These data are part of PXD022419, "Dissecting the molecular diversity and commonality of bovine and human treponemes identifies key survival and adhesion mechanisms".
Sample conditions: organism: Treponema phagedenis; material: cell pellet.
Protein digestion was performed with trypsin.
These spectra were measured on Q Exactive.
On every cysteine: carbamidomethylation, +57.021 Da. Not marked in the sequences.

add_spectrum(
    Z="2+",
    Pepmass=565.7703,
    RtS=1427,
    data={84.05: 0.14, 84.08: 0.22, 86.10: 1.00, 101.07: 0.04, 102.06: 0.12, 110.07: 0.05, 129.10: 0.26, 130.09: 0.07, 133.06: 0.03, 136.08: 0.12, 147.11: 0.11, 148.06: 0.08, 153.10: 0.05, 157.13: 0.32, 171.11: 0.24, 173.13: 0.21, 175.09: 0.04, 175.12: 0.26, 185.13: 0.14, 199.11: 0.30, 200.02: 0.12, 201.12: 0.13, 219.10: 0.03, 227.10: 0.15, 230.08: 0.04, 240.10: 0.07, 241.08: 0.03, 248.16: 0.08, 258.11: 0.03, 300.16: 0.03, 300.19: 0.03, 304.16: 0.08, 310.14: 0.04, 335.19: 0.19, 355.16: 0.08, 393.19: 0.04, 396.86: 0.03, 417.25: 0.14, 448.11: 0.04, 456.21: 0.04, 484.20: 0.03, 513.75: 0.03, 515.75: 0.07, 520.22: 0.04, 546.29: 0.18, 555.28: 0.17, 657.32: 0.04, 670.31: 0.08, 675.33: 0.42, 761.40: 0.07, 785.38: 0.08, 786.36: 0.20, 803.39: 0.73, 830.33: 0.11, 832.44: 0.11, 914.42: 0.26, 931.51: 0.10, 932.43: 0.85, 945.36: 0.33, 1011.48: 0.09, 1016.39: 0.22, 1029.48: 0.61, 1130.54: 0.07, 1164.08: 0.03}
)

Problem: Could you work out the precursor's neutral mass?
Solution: From (m/z − 1.00728) × 2 we get 1129.526 Da.

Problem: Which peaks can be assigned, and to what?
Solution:
m/z 86.10: Imm-L/I
m/z 932.43: y7
m/z 803.39: y6
m/z 1029.48: y8
m/z 675.33: y5
m/z 199.11: b2
m/z 175.12: y1
m/z 914.42: y7-H2O
m/z 171.11: a2
m/z 786.36: y6-NH3
m/z 546.29: y4
m/z 227.10: int(PE)
m/z 84.05: Imm-E-H2O
m/z 417.25: y3
m/z 102.06: Imm-E
m/z 1011.48: y8-H2O
m/z 355.16: int(PEQ)
m/z 304.16: y2
m/z 785.38: y6-H2O
m/z 1130.54: prec
m/z 240.10: int(EQ-H2O)
m/z 657.32: y5-H2O
m/z 393.19: y6-H2O 2+
m/z 101.07: Imm-Q
m/z 310.14: b3-H2O
m/z 456.21: b4
m/z 300.16: a3
m/z 484.20: int(PEQE)
m/z 258.11: int(EQ)

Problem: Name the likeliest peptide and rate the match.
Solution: TPEQEEIER - near certain, 99%
Probably co-isolated: LADCDGYSTK/2 at m/z 565.25, with y1 147.11, b2 185.13, y2 248.16, y3 335.19, y5 555.28, y6 670.31, y8 945.36, y9 1016.39